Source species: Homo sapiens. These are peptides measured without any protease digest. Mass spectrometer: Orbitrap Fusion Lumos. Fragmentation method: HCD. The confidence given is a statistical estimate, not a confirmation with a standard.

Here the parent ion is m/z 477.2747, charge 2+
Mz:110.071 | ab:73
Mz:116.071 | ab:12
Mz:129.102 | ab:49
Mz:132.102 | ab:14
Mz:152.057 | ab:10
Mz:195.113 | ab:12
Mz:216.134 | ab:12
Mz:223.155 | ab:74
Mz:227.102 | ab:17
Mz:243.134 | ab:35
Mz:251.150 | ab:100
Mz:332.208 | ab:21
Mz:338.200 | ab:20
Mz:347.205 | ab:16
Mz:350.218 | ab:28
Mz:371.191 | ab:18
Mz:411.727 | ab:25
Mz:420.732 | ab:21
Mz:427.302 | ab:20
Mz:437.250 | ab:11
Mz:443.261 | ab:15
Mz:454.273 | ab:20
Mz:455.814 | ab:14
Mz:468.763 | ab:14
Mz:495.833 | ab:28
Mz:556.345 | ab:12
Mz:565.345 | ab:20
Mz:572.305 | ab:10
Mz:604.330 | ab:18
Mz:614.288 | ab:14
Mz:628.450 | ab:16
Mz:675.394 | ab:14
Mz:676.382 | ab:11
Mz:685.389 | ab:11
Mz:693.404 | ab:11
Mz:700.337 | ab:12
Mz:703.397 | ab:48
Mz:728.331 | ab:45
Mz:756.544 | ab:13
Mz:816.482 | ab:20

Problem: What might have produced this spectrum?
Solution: HLVSKQEL
Est. probability: 0.99

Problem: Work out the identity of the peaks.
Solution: y1 132.102, y5 604.330, y6 703.397, y7 816.482, b2 251.150, b3 350.218, b4 437.250, b5 565.345, b6 693.404, b6²⁺ 347.205, b7²⁺ 411.727, y2-H2O 243.134, y3-H2O 371.191, y6-H2O 685.389, b3-H2O 332.208, b6-H2O 675.394, b6-NH3 676.382, b6-H2O²⁺ 338.200, a2 223.155, parent-NH3²⁺ 468.763, internal SK 216.134, internal VSKQ 443.261, imm. H 110.071

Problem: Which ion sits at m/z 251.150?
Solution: At m/z 251.150: b2, corresponding to the first 2 residues (HL), charge 1+.

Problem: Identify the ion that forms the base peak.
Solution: You are looking at b2 at m/z 251.150, which corresponds to the first 2 residues (HL), charge 1+.

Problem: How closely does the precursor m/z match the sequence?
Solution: Taking 477.2744 as the calculated m/z, the error equals +0.7 ppm.